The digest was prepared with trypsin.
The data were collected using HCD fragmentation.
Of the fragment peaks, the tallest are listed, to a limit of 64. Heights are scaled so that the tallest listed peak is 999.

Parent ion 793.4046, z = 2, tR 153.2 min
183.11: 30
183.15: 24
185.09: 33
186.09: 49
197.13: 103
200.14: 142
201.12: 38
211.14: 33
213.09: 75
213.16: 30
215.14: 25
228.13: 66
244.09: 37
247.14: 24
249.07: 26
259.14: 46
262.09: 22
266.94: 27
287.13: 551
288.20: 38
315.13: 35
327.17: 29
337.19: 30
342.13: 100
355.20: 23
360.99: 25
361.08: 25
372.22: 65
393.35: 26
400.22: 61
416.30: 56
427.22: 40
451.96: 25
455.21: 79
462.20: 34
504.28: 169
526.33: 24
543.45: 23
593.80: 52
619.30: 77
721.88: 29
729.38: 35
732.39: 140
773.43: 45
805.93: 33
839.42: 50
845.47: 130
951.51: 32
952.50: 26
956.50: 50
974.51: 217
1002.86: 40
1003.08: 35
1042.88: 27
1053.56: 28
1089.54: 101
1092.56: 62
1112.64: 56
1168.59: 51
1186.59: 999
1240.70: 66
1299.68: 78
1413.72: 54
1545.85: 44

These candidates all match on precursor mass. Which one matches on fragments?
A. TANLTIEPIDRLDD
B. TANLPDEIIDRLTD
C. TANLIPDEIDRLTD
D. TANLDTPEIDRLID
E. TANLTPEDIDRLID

Choice B (TANLPDEIIDRLTD). Ion matches (b and y): 7 for A, 12 for B, 9 for C, 6 for D and 6 for E.

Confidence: firm
Assignments: 183.15 = LP-CO internal | 185.09 = PD-CO internal | 186.09 = AN internal | 197.13 = LT-H2O internal | 200.14 = NL-CO internal | 211.14 = LP internal | 213.09 = PD internal | 215.14 = LT internal | 228.13 = NL internal | 259.14 = a3 | 287.13 = b3 | 342.13 = PDE internal | 372.22 = a4 | 400.22 = b4 | 455.21 = LPDE internal | 504.28 = y4 | 593.80 = y10^2 | 619.30 = y5 | 732.39 = y6 | 845.47 = y7 | 956.50 = y8-H2O | 974.51 = y8 | 1089.54 = y9 | 1168.59 = y10-H2O | 1186.59 = y10 | 1299.68 = y11 | 1413.72 = y12